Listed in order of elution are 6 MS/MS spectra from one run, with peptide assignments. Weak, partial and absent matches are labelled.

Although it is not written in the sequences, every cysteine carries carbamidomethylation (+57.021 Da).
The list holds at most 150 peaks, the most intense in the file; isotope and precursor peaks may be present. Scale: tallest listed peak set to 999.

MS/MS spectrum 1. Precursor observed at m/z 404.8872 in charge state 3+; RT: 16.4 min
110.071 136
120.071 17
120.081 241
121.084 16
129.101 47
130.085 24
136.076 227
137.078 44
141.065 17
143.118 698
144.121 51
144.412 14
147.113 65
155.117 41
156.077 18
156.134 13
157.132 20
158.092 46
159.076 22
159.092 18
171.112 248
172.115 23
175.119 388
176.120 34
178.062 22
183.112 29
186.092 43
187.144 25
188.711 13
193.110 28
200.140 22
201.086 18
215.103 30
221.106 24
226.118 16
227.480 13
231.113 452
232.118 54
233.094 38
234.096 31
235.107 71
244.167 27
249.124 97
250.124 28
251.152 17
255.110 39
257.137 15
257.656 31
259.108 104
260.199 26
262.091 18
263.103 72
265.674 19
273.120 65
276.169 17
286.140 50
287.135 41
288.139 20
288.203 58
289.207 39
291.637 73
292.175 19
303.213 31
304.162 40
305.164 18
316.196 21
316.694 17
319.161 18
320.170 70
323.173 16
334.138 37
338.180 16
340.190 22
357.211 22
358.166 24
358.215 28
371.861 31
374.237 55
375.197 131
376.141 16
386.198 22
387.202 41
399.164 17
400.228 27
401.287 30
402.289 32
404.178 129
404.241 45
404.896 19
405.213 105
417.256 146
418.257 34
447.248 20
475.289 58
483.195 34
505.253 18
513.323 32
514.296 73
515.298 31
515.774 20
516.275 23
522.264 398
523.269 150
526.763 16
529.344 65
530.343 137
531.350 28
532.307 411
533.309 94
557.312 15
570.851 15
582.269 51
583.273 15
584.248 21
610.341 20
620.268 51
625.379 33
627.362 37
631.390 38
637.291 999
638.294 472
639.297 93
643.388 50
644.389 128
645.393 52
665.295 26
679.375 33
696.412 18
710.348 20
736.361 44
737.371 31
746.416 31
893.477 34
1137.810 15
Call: [Delta:H(2)C(2)]-VGHFDTLNKR
Probability: 75%
Alternative assignments: none
Matched peaks:
y1: 175.119
imm(F): 120.081
y3: 417.256
y4: 530.343
imm(H): 110.071
b5++: 291.637
b3: 320.170
b5: 582.269
y1-NH3: 158.092
a2: 155.117
y5: 631.390
y3 iso1: 418.257
y1 iso1: 176.120
y7: 893.477
y4-NH3: 513.323
y6: 746.416
y2: 303.213
b2: 183.112
y4 iso1: 531.350
y3-NH3: 400.228
b6-H2O: 665.295
y8++ iso1: 516.275
y5++: 316.196
y7++: 447.248
y8++: 515.774
a3: 292.175
y4++: 265.674
imm(F) iso1: 121.084
b5 iso1: 583.273

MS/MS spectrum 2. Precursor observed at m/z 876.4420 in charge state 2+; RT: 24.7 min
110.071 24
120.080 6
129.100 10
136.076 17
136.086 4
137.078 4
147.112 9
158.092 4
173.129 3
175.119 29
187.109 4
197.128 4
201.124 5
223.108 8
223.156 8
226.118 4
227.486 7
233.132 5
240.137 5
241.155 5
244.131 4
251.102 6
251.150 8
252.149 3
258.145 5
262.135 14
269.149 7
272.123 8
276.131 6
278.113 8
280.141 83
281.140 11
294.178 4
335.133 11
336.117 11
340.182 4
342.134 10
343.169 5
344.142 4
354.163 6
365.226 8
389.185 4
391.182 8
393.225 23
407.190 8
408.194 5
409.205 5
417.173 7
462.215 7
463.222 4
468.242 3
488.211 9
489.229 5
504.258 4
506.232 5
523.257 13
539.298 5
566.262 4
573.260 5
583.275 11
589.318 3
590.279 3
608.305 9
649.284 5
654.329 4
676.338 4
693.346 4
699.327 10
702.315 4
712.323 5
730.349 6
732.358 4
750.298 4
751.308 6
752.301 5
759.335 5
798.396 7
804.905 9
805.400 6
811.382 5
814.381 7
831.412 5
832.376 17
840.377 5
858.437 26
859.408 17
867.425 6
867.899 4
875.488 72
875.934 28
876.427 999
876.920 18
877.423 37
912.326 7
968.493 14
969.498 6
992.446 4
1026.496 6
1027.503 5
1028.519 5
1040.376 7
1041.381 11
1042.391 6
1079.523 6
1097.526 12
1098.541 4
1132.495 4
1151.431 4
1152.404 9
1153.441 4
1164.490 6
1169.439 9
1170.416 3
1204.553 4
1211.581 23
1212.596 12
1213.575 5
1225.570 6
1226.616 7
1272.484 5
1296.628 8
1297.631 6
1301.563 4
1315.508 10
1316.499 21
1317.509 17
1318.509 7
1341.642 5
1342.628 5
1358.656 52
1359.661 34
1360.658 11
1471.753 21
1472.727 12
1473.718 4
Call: AAHIFNEGLVCHQVR picked at isotope +1
Probability: 99%
Alternative assignments: none
Modified residues: only the fixed ones; Intensity explained: 63%; Cleavages seen: 10 of 14; Residues the ladder does not order: G8-L9, H12-V14
Matched peaks:
precursor++ iso1: 876.427
b3: 280.141
y11: 1358.656
y11 iso1: 1359.661
y1: 175.119
precursor++: 875.934
imm(H): 110.071
y10: 1211.581
b4: 393.225
y12: 1471.753
y8: 968.493
y9: 1097.526
y11 iso2: 1360.658
y5: 699.327
y13++: 804.905
a4: 365.226
y6: 798.396
imm(F): 120.080
precursor-NH3++: 867.425
y13++ iso1: 805.400
y9-H2O: 1079.523
y8 iso1: 969.498
b13-H2O++: 730.349
y14-H2O++: 831.412
y11-NH3: 1341.642
y4: 539.298
y1-NH3: 158.092
b6: 654.329
b9-H2O++: 468.242
a3: 252.149

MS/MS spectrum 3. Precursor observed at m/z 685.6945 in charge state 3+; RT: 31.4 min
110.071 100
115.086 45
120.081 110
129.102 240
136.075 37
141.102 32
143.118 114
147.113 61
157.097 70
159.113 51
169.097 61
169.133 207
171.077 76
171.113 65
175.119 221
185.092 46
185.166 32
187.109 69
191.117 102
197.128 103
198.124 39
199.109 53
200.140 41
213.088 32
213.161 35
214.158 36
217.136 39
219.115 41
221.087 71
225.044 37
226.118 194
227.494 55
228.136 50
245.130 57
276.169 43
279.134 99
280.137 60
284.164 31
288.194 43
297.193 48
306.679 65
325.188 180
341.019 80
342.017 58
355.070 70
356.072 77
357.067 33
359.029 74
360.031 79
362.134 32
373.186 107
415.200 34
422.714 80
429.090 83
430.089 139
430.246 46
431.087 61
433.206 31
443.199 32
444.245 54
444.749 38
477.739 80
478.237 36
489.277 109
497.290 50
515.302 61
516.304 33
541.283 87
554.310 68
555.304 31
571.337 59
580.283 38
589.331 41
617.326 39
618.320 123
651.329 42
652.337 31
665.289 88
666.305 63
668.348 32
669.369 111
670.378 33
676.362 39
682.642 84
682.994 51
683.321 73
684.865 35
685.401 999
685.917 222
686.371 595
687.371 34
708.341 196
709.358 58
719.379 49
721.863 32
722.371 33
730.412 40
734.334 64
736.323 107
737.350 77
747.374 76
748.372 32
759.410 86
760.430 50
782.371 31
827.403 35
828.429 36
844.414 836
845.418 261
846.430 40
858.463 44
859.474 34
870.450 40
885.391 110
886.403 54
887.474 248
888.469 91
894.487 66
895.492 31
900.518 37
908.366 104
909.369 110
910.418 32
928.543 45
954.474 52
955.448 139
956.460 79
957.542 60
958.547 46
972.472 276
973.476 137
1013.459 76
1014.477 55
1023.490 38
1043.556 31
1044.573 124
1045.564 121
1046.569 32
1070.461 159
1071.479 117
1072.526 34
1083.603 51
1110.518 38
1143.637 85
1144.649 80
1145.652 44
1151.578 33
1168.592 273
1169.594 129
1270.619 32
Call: AFKPAPFQPVQPEESQVR
Probability: 99%
Alternative assignments: none
Modified residues: none; Precursor mass error: +1.5 ppm; Intensity explained: 33%; Cleavages seen: 12 of 17; Residues the ladder does not order: A1-F2, K3-A5, P9-V10, Q16-V17
Matched peaks:
y7: 844.414
y8: 972.472
y10: 1168.592
y7 iso1: 845.418
b8: 887.474
y1: 175.119
int. QPV: 325.188
y8-NH3: 955.448
y8 iso1: 973.476
y10 iso1: 1169.594
y5: 618.320
imm(F): 120.081
y4: 489.277
int. PFQ: 373.186
a2: 191.117
b8 iso1: 888.469
b7: 759.410
y8-H2O++: 477.739
y7++: 422.714
y6: 747.374
b6++: 306.679
b5: 515.302
b8++: 444.245
y8-H2O: 954.474
b10: 1083.603
b5-H2O: 497.290
b13++: 719.379
int. KPA: 297.193
b2: 219.115
b8-NH3: 870.450
b8++ iso1: 444.749
y8-H2O++ iso1: 478.237
b15++: 827.403
y10-NH3: 1151.578
b5 iso1: 516.304
y12++: 722.371
y6 iso1: 748.372

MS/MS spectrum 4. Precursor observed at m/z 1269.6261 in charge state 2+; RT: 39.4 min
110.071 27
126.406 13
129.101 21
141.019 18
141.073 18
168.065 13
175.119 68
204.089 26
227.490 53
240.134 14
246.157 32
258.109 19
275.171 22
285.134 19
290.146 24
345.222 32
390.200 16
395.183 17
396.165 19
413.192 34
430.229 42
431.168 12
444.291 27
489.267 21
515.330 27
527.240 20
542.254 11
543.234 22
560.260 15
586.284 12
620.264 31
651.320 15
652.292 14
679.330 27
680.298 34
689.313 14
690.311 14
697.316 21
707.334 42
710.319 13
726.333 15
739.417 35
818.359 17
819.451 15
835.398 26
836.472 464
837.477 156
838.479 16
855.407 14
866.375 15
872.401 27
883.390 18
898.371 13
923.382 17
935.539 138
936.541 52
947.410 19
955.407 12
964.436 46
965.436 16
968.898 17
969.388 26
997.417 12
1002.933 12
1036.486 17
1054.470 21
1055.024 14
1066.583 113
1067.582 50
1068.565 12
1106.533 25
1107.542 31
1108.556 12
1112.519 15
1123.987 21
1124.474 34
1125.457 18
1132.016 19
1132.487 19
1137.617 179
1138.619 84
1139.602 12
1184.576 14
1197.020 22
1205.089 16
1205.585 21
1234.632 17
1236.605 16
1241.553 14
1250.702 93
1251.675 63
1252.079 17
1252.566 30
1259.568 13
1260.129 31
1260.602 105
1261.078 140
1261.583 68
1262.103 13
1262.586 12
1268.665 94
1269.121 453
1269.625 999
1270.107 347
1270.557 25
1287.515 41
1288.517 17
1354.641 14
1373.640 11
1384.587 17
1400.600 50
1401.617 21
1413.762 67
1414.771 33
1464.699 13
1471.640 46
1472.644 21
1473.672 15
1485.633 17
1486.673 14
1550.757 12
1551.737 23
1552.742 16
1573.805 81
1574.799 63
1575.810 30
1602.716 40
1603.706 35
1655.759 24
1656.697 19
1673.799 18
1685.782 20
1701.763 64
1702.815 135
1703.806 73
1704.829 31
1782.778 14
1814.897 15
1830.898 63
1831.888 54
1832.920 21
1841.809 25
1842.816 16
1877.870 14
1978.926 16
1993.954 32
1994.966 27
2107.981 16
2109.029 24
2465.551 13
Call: KSVDNYQECYLAMVPSHAVVAR picked at isotope +1
Probability: 99%
Alternative assignments: none
Modified residues: only the fixed ones; Intensity explained: 66%; Cleavages seen: 18 of 21; Residues the ladder does not order: S2-D4, S16-H17
Matched peaks:
precursor++ iso1: 1269.625
y8: 836.472
precursor++: 1269.121
y11: 1137.617
y8 iso1: 837.477
y9: 935.539
y15: 1702.815
y10: 1066.583
precursor-NH3++: 1260.602
y12: 1250.702
y11 iso1: 1138.619
y14: 1573.805
y15 iso1: 1703.806
y1: 175.119
y13: 1413.762
b14: 1701.763
y14 iso1: 1574.799
y16: 1830.898
y16 iso1: 1831.888
y9 iso1: 936.541
y10 iso1: 1067.582
b11: 1400.600
b8: 964.436
b12: 1471.640
b4: 430.229
b6: 707.334
b10: 1287.515
b13: 1602.716
b13 iso1: 1603.706
y7: 739.417
b9: 1124.474
y13 iso1: 1414.771
y2: 246.157
y17: 1993.954
y3: 345.222
precursor-H2O++: 1260.129
y14 iso2: 1575.810
y4: 444.291
imm(H): 110.071
y17 iso1: 1994.966
y5: 515.330
b7: 835.398
y21++ iso1: 1205.585
b12 iso1: 1472.644
b5-NH3: 527.240
y15-NH3: 1685.782
int. QE: 258.109
b8-NH3: 947.410
b10 iso1: 1288.517
b7-NH3: 818.359
b8 iso1: 965.436
y18: 2107.981
y8 iso2: 838.479
y21++: 1205.089
y8-NH3: 819.451
b6-NH3: 690.311
b6-H2O: 689.313
b17-H2O++: 1002.933

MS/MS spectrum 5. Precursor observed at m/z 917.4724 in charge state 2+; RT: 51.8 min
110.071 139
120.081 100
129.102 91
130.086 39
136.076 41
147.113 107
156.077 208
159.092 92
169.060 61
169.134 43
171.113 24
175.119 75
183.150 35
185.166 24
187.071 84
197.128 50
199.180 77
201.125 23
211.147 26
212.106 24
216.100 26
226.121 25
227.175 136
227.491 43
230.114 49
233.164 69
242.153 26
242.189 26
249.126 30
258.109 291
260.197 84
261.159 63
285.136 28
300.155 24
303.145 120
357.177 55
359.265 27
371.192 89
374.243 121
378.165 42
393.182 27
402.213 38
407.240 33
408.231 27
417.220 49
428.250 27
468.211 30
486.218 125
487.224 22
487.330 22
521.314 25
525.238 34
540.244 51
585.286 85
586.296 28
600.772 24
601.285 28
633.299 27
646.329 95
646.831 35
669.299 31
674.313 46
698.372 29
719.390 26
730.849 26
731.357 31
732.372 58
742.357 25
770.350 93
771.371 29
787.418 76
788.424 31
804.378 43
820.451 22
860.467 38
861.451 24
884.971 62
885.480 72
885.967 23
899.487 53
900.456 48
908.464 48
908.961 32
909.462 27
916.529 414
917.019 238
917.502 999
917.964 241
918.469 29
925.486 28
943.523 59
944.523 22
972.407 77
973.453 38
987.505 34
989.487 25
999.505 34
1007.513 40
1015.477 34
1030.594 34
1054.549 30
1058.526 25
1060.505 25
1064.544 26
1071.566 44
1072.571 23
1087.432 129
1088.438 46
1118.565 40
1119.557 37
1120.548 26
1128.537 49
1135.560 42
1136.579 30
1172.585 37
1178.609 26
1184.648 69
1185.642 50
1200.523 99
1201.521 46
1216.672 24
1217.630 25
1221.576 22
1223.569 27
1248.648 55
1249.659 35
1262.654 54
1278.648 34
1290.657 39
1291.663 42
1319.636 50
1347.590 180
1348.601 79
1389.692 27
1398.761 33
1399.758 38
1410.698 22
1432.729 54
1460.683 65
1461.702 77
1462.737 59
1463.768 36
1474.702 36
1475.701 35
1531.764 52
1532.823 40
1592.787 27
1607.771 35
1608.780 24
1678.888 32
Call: KLADQCTGLQGFLVFH
Probability: 99%
Alternative assignments: none
Modified residues: only the fixed ones; Precursor mass error: +3.2 ppm; Intensity explained: 14%; Cleavages seen: 10 of 15; Residues the ladder does not order: K1-L2, A3-D4, C6-L9
Matched peaks:
y1: 156.077
imm(H): 110.071
y2: 303.145
imm(F): 120.081
y8-NH3: 943.523
b13: 1432.729
b14: 1531.764
b12: 1319.636
precursor-H2O++: 908.464
y3: 402.213
b11: 1172.585
y11: 1278.648
b9: 987.505
precursor-H2O++ iso1: 908.961
b15: 1678.888
y2-H2O: 285.136
precursor-H2O++ iso2: 909.462
b4: 428.250
y14: 1592.787
y12-NH3: 1389.692
y6: 719.390
b2: 242.189
y8-NH3 iso1: 944.523

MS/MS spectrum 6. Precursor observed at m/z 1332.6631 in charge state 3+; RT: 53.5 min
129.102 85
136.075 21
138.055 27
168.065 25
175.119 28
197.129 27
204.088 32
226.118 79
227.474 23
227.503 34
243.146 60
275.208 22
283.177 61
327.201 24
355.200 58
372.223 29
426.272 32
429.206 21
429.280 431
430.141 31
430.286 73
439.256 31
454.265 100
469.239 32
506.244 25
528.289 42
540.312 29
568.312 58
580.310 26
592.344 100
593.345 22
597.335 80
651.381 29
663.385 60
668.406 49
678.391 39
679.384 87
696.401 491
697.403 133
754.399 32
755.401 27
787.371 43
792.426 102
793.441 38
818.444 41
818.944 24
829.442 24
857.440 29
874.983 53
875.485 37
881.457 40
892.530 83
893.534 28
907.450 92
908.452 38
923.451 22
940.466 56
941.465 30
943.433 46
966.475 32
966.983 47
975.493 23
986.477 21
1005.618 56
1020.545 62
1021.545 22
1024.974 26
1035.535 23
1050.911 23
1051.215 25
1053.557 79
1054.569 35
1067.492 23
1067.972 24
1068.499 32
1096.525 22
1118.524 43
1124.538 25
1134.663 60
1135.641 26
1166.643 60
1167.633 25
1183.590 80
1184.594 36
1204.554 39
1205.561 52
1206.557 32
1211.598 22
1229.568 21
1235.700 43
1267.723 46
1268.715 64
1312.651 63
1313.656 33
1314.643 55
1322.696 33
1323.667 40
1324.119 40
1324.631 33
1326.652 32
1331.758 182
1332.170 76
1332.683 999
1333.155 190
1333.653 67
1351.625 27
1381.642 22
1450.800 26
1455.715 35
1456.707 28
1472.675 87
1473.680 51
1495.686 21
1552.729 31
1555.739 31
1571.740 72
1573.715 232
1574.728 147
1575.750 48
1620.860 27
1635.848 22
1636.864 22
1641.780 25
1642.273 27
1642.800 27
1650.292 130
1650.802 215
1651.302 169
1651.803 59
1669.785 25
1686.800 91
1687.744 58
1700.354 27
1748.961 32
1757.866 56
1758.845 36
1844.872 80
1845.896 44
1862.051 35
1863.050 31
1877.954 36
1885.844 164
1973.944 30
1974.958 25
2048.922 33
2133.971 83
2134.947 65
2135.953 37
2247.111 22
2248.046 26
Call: KNPSGLVPVLETSQGQLICESAITCEYLDEAYPGKK picked at isotope +1
Probability: 99%
Alternative assignments: none
Modified residues: only the fixed ones; Intensity explained: 54%; Cleavages seen: 28 of 35; Residues the ladder does not order: K1-N2, P3-L6, S13-Q14, P33-G34
Matched peaks:
b7: 696.401
y4: 429.280
y13: 1573.715
y29++ iso1: 1650.802
y29++ iso2: 1651.302
y13 iso1: 1574.728
b7 iso1: 697.403
y29++: 1650.292
y7: 792.426
y5: 592.344
int. PSGLV: 454.265
y8: 907.450
y14: 1686.800
b7-NH3: 679.384
y12: 1472.675
y1-H2O: 129.102
y18: 2133.971
b9: 892.530
b6: 597.335
y10: 1183.590
y16: 1844.872
b2-NH3: 226.118
y4 iso1: 430.286
y11: 1312.651
y9: 1020.545
int. PGK: 283.177
b11: 1134.663
b2: 243.146
y6: 663.385
y29++ iso3: 1651.803
int. PSGL: 355.200
y15: 1757.866
b10: 1005.618
b17++: 874.983
y12 iso1: 1473.680
a7: 668.406
b12: 1235.700
y13++: 787.371
b16++: 818.444
b7-H2O: 678.391
b8: 793.441
y8 iso1: 908.452
b17++ iso1: 875.485
y10 iso1: 1184.594
b18: 1862.051
y11 iso1: 1313.656
b17: 1748.961
b15++: 754.399
precursor-NH3+++: 1326.652
int. PVLE: 439.256
y13-H2O: 1555.739
b18 iso1: 1863.050
y17: 1973.944
b9 iso1: 893.534
int. VP: 197.129
y29-NH3++ iso1: 1642.273
b14: 1450.800
b6-NH3: 580.310
y14-NH3: 1669.785
y17 iso1: 1974.958
y29-NH3++: 1641.780
b16++ iso1: 818.944
y18++: 1067.492
b16: 1635.848
y5 iso1: 593.345
y9 iso1: 1021.545
y2: 275.208
b16 iso1: 1636.864
imm(Y): 136.075
y26++: 1495.686

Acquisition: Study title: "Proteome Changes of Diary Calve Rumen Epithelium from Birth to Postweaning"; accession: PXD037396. The sample derives from Bos taurus. Recorded for this sample: strain: Holstein; material: rumen epithelium. For digestion, trypsin was used. Fragment spectra were generated by HCD and measured on Q Exactive HF.